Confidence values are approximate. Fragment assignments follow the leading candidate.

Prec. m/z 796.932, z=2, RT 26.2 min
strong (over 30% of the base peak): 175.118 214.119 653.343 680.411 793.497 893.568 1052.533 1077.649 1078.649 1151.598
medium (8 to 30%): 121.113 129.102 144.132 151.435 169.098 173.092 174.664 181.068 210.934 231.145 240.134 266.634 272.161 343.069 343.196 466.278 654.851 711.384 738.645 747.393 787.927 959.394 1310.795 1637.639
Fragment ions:
ion	m/z
y1+ +R	175.12
y5+	653.34
y9+	1052.53
y10+ +V	1151.60
b2+ +AT	173.09
b4+ +IG	343.20
precursor-H2O++	787.93
TIG internal	272.16
Potential peptides:
1. ATIGVVGNLDHQNVR, probable
Mods: none
Chemical formula: C67H113N23O22
Explained intensity: 35%
Backbone bonds with an ion: 6 of 14
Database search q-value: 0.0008
Observed mass: 1591.849 Da
Order not fixed by the main ion series: A1-T2, I3-G4, G7-D10, H11-V14

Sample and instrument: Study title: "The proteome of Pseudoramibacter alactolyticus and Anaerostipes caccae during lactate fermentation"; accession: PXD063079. Organisms in this study: Anaerostipes caccae and Pseudoramibacter alactolyticus. Recorded for this sample: material: cells; time: mid-exponential phase. Proteolysis was carried out with trypsin. Instrument: Q Exactive; fragmentation: HCD.